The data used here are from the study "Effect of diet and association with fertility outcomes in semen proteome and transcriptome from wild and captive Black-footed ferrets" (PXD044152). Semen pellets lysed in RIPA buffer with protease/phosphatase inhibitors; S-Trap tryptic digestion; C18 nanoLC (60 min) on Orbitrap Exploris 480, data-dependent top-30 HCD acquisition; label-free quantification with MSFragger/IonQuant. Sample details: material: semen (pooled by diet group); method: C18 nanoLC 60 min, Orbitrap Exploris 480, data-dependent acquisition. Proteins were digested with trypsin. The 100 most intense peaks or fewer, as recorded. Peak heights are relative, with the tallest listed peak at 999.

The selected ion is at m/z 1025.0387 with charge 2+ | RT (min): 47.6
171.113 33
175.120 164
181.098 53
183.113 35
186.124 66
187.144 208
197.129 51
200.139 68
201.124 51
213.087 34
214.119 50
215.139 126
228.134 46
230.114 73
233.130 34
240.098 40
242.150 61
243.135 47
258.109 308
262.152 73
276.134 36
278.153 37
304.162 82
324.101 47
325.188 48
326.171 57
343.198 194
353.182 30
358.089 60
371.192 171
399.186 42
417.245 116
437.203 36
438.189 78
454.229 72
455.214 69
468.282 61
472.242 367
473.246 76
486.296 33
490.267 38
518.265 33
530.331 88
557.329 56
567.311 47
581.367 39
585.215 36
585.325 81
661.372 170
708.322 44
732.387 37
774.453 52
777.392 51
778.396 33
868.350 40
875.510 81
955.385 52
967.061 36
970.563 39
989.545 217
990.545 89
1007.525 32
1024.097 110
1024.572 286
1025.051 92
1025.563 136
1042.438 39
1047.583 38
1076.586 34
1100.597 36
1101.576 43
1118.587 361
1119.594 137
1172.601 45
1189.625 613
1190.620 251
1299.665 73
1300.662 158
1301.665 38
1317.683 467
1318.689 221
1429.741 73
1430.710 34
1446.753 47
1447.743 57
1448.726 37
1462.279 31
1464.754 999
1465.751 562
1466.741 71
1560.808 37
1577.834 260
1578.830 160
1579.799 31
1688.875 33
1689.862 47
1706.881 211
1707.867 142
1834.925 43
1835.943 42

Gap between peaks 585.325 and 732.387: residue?
The gap is 147.062, which matches phenylalanine (F), residue mass 147.068.

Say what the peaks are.
1464.754 is y12, 1189.625 is y10, 1465.751 is y12 isotope, 1317.683 is y11, 472.242 is b4, 1118.587 is y9, 258.109 is internal QE, 1577.834 is y13, 1190.620 is y10 isotope, 1318.689 is y11 isotope, 989.545 is y8, 1706.881 is y14, 187.144 is a2, 343.198 is b3, 371.192 is internal LQE, 661.372 is y5, 175.120 is y1, 1578.830 is y13 isotope, 1300.662 is y11-NH3, 1119.594 is y9 isotope, 215.139 is b2, 417.245 is y3, 990.545 is y8 isotope, 530.331 is y4, 304.162 is y2, 875.510 is y7, 585.325 is b5, 473.246 is b4 isotope, 230.114 is internal QE-CO, 1299.665 is y11-H2O, 454.229 is b4-H2O, 1466.741 is y12 2nd isotope, 455.214 is b4-NH3, 242.150 is internal LQ, 326.171 is b3-NH3, 557.329 is a5, 774.453 is y6, 197.129 is b2-H2O, 325.188 is b3-H2O, 1446.753 is y12-H2O, 567.311 is b5-H2O, 1689.862 is y14-NH3, 243.135 is internal EI, 1172.601 is y10-NH3, 1834.925 is y15, 1835.943 is y15 isotope, 240.098 is internal QE-H2O, 1301.665 is y11-NH3 isotope, 732.387 is b6, 1560.808 is y13-NH3, 276.134 is internal FQ, 518.265 is internal QEIF, 1688.875 is y14-H2O, 353.182 is internal LQE-H2O

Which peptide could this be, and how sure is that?
TLQEIFQAENTIMLLER
Confidence in the match: almost certain

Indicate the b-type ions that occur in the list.
b2, b3, b4, b5 and b6.